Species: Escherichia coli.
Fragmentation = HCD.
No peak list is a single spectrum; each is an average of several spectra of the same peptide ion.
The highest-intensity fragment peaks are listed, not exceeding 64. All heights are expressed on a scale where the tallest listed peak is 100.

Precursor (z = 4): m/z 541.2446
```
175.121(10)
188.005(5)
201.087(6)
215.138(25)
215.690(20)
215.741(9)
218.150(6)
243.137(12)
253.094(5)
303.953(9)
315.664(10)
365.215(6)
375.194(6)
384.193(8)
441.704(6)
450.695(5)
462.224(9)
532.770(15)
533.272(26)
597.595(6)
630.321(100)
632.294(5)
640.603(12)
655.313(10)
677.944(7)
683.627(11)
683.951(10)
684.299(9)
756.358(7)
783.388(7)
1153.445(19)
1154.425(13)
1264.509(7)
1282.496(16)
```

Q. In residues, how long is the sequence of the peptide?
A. It has 19 residues.

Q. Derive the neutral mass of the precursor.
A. 2160.949 Da, found by subtracting 1.00728 from the m/z and multiplying the difference by 4.

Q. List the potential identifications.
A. LEEGRQSSMFDDHPASAER
Match confidence: almost certain, 99%

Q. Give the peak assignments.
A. y1 175.121, internal AE 201.087, a2 215.138, b2 243.137, internal DH 253.094, y6^2+ 315.664, y3 375.194, y7^2+ 384.193, y8^2+ 441.704, y4 462.224, y5 533.272, y16^3+ 597.595, y6 630.321, b11-NH3^2+ 632.294, y17^3+ 640.603, y18^3+ 683.627, y18^3+ isotope 683.951, b7-NH3 783.388

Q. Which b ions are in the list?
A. b2.